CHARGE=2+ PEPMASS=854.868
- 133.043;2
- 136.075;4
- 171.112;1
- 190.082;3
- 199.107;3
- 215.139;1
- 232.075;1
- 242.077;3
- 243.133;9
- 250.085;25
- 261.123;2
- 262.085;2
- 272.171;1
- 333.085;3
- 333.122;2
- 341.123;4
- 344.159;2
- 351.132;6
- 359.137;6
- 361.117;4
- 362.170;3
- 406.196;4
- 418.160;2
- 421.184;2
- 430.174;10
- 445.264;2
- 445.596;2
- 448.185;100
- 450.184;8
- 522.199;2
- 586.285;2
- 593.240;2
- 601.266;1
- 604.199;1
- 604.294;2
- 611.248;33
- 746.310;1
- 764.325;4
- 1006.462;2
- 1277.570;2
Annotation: y3 (421.184), y8 (1006.462), y11 (1277.570), b2 (333.085), b5 (604.199), Imm-C(cam) (133.043)
Best candidate: (cam)-DC(cam)VGDVTENQIC(cam)NK
Probability correct: 0.35

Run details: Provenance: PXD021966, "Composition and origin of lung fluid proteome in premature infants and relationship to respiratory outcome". The sample was obtained from Homo sapiens. Sample details: material: blood plasma; clinical group: intubated premature infant with lung injury. The digest was prepared with trypsin. Setup: Q Exactive, HCD.